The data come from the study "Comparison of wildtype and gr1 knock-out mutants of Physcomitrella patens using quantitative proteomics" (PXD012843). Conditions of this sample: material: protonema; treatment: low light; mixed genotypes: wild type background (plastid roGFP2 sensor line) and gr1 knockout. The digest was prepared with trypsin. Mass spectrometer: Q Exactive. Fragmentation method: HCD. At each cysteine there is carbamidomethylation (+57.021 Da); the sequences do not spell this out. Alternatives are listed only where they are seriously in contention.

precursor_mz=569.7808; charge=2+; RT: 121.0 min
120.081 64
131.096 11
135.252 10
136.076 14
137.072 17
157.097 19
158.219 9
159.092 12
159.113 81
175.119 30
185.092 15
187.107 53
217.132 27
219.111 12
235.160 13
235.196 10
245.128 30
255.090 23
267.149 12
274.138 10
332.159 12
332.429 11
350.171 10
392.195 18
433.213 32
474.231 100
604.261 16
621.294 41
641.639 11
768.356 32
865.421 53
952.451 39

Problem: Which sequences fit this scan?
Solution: SVSPFFPSDR (confidence 0.99)

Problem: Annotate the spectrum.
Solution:
| m/z | ion |
|---|---|
| 175.119 | y1 |
| 474.231 | y4 |
| 621.294 | y5 |
| 865.421 | y7 |
| 433.213 | y7++ |
| 952.451 | y8 |
| 187.107 | b2 |
| 274.138 | b3 |
| 159.113 | a2 |
| 157.097 | internal-SP-CO |
| 185.092 | internal-SP |
| 217.132 | internal-PF-CO |
| 245.128 | internal-PF |
| 332.159 | internal-SPF |
| 392.195 | internal-PFF |
| 120.081 | Imm-F |